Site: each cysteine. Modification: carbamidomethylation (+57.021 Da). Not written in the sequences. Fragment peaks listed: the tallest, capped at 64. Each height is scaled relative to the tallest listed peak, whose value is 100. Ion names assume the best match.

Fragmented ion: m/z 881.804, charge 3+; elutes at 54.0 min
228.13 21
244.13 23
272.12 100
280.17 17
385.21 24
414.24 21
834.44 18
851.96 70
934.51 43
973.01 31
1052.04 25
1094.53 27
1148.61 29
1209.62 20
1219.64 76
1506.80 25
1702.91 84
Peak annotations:
934.51 y9
1148.61 y11
1219.64 y12
1506.80 y15
1702.91 y17
851.96 y17²⁺
973.01 y20²⁺
272.12 b3
385.21 b4
244.13 a3
228.13 internal NI
Candidates, best first:
1. GDVLSNINGAPVTSVADVTSAVETAKK (highly likely)
PTMs: none | Formula: C112H191N31O42 | Intensity explained: 80% | Protein match: DegP/HtrA-family serine protease (CCNA_02846, A0A0H3CA51) | Precursor neutral mass: 2642.390 Da

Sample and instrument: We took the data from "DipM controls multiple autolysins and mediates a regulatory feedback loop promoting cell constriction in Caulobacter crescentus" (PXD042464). In terms of species, the sample is from Caulobacter vibrioides. Sample conditions: strain: NA1000 derivative; material: cells; extract: anti-FLAG co-immunoprecipitation after formaldehyde crosslinking. Digestion was done with trypsin. Fragmentation: HCD; instrument: Q Exactive Plus.